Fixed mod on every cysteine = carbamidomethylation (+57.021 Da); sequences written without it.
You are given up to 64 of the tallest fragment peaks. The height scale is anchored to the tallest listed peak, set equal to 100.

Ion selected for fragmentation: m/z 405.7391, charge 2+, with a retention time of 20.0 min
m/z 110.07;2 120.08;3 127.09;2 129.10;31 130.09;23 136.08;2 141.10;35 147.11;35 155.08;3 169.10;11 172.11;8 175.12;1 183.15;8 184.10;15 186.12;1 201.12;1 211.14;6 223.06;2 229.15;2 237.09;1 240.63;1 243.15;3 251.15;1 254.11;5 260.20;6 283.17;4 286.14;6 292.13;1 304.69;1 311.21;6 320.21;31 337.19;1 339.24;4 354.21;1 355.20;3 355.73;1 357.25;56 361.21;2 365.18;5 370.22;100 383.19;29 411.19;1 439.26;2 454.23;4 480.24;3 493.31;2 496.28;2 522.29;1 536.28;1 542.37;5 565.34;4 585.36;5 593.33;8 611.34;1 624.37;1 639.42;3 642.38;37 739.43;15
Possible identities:
- APGK[Succinyl]PLK	90%
Error: -1.3 ppm
Matched intensity: 78%
Bond coverage: 6 of 6
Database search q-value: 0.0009
Protein's organism: Mus musculus
Neutral mass: 809.464 Da
Cleavage: one end was not made by the enzyme
Order taken from the database: none
Explained peaks: 127.09 internal-PG-CO | 129.10 y1-H2O | 130.09 y1-NH3 | 141.10 a2 | 147.11 y1 | 155.08 internal-PG | 169.10 b2 | 183.15 internal-PL-CO | 211.14 internal-PL | 260.20 y2 | 286.14 internal-GK[Succinyl] | 339.24 y3-H2O | 357.25 y3 | 370.22 y6^2+ | 383.19 internal-PGK[Succinyl] | 439.26 internal-K[Succinyl]PL | 454.23 b4 | 480.24 internal-PGK[Succinyl]P | 496.28 internal-GK[Succinyl]PL | 585.36 y4 | 593.33 internal-PGK[Succinyl]PL | 642.38 y5 | 739.43 y6

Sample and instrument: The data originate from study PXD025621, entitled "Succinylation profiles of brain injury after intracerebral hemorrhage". Origin (species): Mus musculus. Conditions of this sample: strain: C57BL/6; material: brain tissue; treatment: sham (saline injection); time: 3 days after surgery; extract: succinyllysine-enriched peptides. Digested with trypsin. Instrument: Q Exactive HF, HCD.